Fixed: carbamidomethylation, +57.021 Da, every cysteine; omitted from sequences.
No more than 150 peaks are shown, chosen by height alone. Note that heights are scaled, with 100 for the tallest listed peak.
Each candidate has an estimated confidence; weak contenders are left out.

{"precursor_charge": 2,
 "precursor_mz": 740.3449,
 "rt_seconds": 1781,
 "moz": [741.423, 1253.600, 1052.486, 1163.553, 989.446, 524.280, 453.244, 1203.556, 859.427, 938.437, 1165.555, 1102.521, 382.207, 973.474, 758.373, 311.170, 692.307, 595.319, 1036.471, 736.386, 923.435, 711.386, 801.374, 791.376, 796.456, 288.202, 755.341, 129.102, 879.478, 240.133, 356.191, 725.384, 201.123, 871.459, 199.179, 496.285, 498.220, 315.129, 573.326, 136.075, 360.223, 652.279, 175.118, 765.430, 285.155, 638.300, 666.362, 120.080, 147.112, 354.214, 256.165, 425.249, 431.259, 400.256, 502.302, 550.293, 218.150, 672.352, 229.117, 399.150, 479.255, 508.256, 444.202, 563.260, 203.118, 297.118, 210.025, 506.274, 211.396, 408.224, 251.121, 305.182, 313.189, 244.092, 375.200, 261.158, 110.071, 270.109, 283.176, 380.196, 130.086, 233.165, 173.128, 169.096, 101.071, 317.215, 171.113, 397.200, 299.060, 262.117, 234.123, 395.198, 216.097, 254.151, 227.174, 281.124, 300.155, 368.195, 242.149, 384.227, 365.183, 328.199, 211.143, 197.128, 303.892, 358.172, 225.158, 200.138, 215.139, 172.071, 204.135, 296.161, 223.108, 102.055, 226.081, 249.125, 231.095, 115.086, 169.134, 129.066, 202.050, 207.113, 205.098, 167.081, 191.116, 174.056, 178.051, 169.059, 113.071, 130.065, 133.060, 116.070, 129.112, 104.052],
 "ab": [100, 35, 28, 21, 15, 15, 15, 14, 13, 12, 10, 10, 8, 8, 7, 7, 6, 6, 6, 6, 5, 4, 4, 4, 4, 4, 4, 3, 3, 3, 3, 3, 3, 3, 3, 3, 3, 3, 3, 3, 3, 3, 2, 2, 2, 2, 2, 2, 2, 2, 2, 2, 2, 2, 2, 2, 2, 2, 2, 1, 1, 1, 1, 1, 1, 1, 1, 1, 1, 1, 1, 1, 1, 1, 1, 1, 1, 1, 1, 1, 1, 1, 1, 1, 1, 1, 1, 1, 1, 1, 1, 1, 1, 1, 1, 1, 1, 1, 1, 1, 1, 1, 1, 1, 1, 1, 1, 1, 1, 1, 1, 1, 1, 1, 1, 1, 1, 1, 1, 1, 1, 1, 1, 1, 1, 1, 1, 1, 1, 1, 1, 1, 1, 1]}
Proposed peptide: ADQINFVECDIR (99%)
PTMs: only the fixed ones
Theoretical neutral mass: 1478.6824 Da
Precursor mass error: -4.8 ppm
Protein: UDP-glucose 4-epimerase (PPAR00522_LOCUS15270, A0A7S0YIF0)
Location: 58-69
Residues the ladder does not order: A1-Q3, C9-D10
Assigned peaks:
175.118 y1 +R
288.202 y2 +I
563.260 y4 +CD
692.307 y5 +E
791.376 y6 +V
938.437 y7 +F
1052.486 y8 +N
1165.555 y9 +I
315.129 b3 +ADQ
638.300 y10-H2O^2
169.059 b2-H2O
297.118 b3-H2O
101.071 immonium Q
102.055 immonium E
120.080 immonium F
129.112 immonium R

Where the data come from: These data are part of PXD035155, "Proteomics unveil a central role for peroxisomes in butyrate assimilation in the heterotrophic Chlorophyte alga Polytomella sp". The material is from Polytomella sp. SAG 198.80. Experimental condition: strain: SAG 198.80; material: cells; medium: HBP medium with butyrate (1 gC/L); time: exponential growth phase. Peptides were generated by digestion with trypsin. The measurements were made on Q Exactive HF.